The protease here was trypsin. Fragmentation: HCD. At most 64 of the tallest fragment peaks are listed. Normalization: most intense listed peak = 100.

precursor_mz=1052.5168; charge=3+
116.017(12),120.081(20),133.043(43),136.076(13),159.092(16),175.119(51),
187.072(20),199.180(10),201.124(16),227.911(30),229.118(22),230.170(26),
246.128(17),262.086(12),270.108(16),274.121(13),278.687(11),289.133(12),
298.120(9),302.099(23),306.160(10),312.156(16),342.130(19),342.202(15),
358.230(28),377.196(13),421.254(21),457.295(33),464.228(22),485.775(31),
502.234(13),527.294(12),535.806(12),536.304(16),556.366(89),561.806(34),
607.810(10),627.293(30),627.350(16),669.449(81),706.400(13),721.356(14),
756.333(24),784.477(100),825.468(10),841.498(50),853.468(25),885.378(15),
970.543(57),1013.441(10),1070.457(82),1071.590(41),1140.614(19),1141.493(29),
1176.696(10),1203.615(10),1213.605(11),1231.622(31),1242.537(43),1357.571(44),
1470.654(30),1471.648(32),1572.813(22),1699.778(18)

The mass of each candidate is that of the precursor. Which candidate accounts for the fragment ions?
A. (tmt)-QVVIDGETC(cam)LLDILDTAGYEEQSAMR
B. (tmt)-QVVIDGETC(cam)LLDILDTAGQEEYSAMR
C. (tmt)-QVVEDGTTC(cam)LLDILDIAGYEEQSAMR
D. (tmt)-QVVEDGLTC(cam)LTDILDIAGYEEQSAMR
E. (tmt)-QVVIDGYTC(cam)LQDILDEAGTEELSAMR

Choose B, (tmt)-QVVIDGETC(cam)LLDILDTAGQEEYSAMR.

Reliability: 99%
Peak labels:
133.043	imm(C(cam))
136.076	imm(Y)
175.119	y1
187.072	int. GE
201.124	int. ID-CO
229.118	int. ID
230.170	cleaved tag
246.128	int. C(cam)L-CO
262.086	int. TC(cam)
274.121	int. C(cam)L
289.133	y2-NH3
302.099	int. DGE
306.160	y2
342.202	int. LLD
358.230	b1
377.196	y3
457.295	b2
464.228	y4
502.234	int. C(cam)LLD
556.366	b3
627.293	y5
669.449	b4
756.333	y6
784.477	b5
841.498	b6
885.378	y7
970.543	b7
1013.441	y8
1070.457	y9
1071.590	b8
1141.493	y10
1213.605	b9-H2O
1231.622	b9
1242.537	y11
1357.571	y12
1470.654	y13
1471.648	y13 13C
1572.813	b12